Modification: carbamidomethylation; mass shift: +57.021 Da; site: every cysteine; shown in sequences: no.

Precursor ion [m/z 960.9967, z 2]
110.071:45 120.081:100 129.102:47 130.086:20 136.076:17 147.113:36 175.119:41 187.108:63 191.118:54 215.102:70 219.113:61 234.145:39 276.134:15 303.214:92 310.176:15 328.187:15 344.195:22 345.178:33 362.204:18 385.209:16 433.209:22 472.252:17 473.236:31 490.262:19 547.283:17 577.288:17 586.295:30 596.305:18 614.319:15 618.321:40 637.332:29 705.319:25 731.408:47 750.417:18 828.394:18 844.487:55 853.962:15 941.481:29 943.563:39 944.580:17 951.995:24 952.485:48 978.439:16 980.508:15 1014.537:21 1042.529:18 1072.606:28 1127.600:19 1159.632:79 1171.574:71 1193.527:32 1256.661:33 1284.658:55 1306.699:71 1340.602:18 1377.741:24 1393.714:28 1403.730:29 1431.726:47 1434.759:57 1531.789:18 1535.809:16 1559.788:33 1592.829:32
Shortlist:
1) LQDREWLTELFQQSK (confidence 99%)
Formula: C86H133N23O27
Theoretical neutral mass: 1919.9741 Da
Intensity explained: 43%
Bonds covered: 9 of 14
Measured neutral mass: 1919.979 Da
Order not fixed by the main ion series: L1-W6
Annotated peaks: 120.081 is F immonium; 1171.574 is b9+; 1284.658 is b10+; 952.485 is prec-NH3++; 1431.726 is b11+; 129.102 is y1-H2O+; 234.145 is y2+; 147.113 is y1+; 1559.788 is b12+; 345.178 is y3-NH3+; 1256.661 is a10+; 473.236 is y4-NH3+; 586.295 is b9++; 1403.730 is a11+; 637.332 is y5+; 941.481 is b7+; 951.995 is prec-H2O++; 344.195 is y3-H2O+; 1014.537 is a8+; 130.086 is y1-NH3+; 490.262 is y4+; 1042.529 is b8+; 750.417 is y6+; 362.204 is y3+; 828.394 is b6+; 1531.789 is a12+; 472.252 is y4-H2O+; 577.288 is b9-H2O++; 980.508 is y8+
Probably mixed in: AFVDFFSQCLHEEYK, 2+, precursor 960.43. Ions: 219.113 is b2+; 310.176 is y2+; 433.209 is b4+; 705.319 is y5+; 978.439 is y7+; 1193.527 is y9+; 1340.602 is y10+

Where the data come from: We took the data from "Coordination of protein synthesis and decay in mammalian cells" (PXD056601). The sample was prepared from Mus musculus. enzyme=trypsin. MS/MS on Orbitrap Exploris 480, fragmentation by HCD.